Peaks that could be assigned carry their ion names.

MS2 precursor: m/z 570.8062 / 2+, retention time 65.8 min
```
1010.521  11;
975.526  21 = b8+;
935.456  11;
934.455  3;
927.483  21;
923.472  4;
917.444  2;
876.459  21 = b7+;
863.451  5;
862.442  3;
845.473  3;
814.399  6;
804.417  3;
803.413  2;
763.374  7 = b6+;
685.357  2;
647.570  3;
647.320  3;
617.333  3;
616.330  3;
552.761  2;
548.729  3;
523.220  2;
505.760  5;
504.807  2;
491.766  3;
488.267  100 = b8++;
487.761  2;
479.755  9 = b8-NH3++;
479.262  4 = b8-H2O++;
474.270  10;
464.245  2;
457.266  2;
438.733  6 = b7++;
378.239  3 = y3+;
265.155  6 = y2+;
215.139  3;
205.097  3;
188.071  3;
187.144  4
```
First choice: SRYQDILVF, strong, 90%
Mods: none | Theoretical neutral mass: 1139.5975 Da | Matched intensity: 58% | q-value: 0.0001 | From protein: Spermidine synthase (SRM, P19623) | Species: Homo sapiens | Precursor neutral mass: 1139.598 Da | Residues the ladder does not order: S1-I6
Probable co-eluting peptide: TLLEKDYFL/2 at m/z 571.31, with b2+ 215.139, b4+ 457.266, y5+ 685.357, y6+ 814.399, b7+ 863.451, y7+ 927.483, b8+ 1010.521

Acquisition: Species sampled: Homo sapiens. No protease was used to prepare these peptides. Peptide fragmentation: CID.